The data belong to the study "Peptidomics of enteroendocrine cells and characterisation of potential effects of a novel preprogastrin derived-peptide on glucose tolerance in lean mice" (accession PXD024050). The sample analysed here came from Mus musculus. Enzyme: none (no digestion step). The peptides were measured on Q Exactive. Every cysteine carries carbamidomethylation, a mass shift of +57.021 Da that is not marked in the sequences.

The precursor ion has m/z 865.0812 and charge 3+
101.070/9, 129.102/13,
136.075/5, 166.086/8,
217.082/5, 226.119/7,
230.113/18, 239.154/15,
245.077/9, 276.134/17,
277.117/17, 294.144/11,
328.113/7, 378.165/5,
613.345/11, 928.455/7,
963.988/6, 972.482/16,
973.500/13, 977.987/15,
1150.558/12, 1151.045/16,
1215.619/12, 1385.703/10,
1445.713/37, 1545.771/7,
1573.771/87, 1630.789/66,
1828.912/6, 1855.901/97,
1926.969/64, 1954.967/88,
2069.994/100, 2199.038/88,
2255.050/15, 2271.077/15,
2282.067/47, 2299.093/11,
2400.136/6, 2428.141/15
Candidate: SRVVGNPFDSRTEQGPQVDETQF
How sure: 99%
PTMs: none; Elemental formula: C110H169N33O40; Theoretical neutral mass: 2592.2205 Da; Intensity explained: 86%; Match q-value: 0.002; Protein's organism: Mus musculus; Observed mass: 2592.222 Da; Order taken from the database: S1-N6, P7-D9, S10-R11, T12-E13, P16-Q17
Marked peaks: 166.086 -> y1, 294.144 -> y2, 613.345 -> b6, 972.482 -> b9, 1215.619 -> b11, 1445.713 -> b13, 1573.771 -> b14, 1630.789 -> b15, 1855.901 -> b17, 928.455 -> b17^2, 1954.967 -> b18, 977.987 -> b18^2, 2069.994 -> b19, 2199.038 -> b20, 2428.141 -> b22, 276.134 -> y2-H2O, 277.117 -> y2-NH3, 378.165 -> y3-NH3, 2282.067 -> b21-H2O, 1545.771 -> a14, 1926.969 -> a18, 2400.136 -> a22, 217.082 -> internal-DE-CO, 226.119 -> internal-PQ, 230.113 -> internal-TQ, 245.077 -> internal-DE, 101.070 -> Imm-Q